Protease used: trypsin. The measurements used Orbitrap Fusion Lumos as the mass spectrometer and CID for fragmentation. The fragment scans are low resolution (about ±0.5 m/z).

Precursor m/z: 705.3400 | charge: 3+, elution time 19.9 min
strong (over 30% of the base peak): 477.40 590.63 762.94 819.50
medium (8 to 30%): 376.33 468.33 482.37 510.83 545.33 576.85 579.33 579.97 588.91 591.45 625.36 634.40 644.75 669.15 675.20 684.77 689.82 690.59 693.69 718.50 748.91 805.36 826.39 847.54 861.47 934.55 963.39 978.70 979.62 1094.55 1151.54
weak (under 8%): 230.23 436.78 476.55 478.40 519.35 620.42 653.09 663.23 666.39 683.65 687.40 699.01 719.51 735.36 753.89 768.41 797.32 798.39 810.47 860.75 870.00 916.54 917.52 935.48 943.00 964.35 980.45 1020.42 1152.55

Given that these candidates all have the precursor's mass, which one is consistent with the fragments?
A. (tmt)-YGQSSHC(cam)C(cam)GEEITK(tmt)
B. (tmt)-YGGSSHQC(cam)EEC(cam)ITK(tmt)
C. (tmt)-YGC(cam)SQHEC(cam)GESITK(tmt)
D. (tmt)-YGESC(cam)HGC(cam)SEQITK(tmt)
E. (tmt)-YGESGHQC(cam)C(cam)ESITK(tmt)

(tmt)-YGESC(cam)HGC(cam)SEQITK(tmt) (D). Matched b and y ions per candidate: 9 for A, 7 for B, 10 for C, 23 for D and 12 for E.

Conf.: 99%
Interpreted peaks:
y_1: 376.33
y_2: 477.40
y_4: 718.50
y_5: 847.54
y_6: 934.55
y_7: 1094.55
y_8: 1151.54
y_9^2: 644.75
y_11^2: 768.41
b_3: 579.33
b_4: 666.39
b_5: 826.39
b_6: 963.39
b_6^2: 482.37
b_7: 1020.42
b_7^2: 510.83
b_9^2: 634.40
b_11^2: 762.94
b_12^2: 819.50
b_13^2: 870.00
y_6-H2O: 916.54
y_6-NH3: 917.52
b_9-H2O^2: 625.36
b_10-H2O^2: 689.82
b_11-H2O^2: 753.89
b_12-H2O^2: 810.47
a_5: 798.39
b_8^2 or y_3: 590.63
y_2 iso1: 478.40
y_4 iso1: 719.51
b_6 iso1: 964.35
y_8 iso1: 1152.55